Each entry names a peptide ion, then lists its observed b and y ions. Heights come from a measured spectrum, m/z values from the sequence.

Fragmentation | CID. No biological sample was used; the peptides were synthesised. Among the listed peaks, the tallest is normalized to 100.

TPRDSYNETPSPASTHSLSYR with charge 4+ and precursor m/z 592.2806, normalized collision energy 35
417.691  2 b7++
434.886  24 y12+++
468.569  7 y13+++
482.212  9 b8++
511.257  3 y9++
532.736  39 b9++
538.298  1 y4
549.597  3 y15+++
557.268  1 b5
559.783  10 y10++
581.262  3 b10++
603.299  3 y11++
625.330  2 y5
651.826  100 y12++
702.349  12 y13++
720.331  3 b6
766.871  4 y14++
823.892  2 y15++
834.374  1 b7
963.417  2 b8
1064.464  4 b9

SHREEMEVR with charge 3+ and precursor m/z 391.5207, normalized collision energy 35
175.119  9 y1
191.103  2 b3++
225.098  16 b2
255.625  9 b4++
267.639  2 y4++
274.187  46 y2
320.146  24 b5++
381.199  6 b3
385.666  100 b6++
403.230  21 y3
450.187  46 b7++
474.732  84 y7++
499.722  6 b8++
510.242  2 b4
534.270  18 y4
543.261  18 y8++
639.284  5 b5
663.313  4 y5
770.325  1 b6
792.356  1 y6

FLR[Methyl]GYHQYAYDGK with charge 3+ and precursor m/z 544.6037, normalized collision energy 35
204.134  15 y2
319.161  2 y3
358.666  1 y6++
394.714  11 b6++
422.695  3 y7++
431.277  3 b3
458.743  22 b7++
482.225  4 y4
488.298  4 b4
491.225  3 y8++
553.262  5 y5
575.793  14 b9++
651.361  3 b5
657.325  6 b10++
686.326  1 y11++
714.838  100 b11++
716.325  17 y6
743.349  6 b12++
788.420  13 b6
844.384  4 y7
916.479  2 b7

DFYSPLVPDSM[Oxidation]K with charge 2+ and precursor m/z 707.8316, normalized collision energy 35
263.103  5 b2
381.180  4 y3
426.166  9 b3
451.736  5 y8++
495.252  6 y9++
496.207  2 y4
513.198  18 b4
576.784  13 y10++
593.260  100 y5
692.328  8 y6
723.335  5 b6
805.412  6 y7
822.403  75 b7
902.465  44 y8
989.497  22 y9
1152.561  4 y10

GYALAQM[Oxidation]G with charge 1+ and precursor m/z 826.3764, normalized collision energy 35
292.129  5 b3
351.133  27 y3
405.213  8 b4
422.170  29 y4
476.250  18 b5
535.254  32 y5
604.309  50 b6
606.292  43 y6
751.344  100 b7

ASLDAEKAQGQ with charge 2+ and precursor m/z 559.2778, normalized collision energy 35
204.098  28 y2
272.160  5 b3
332.156  9 y3
387.187  20 b4
403.194  14 y4
423.701  3 y8++
458.225  24 b5
480.243  38 y9++
486.243  14 b10++
523.759  11 y10++
531.289  44 y5
587.267  19 b6
660.331  46 y6
715.362  14 b7
731.368  39 y7
786.399  25 b8
846.395  45 y8
914.458  100 b9
959.479  5 y9
971.479  39 b10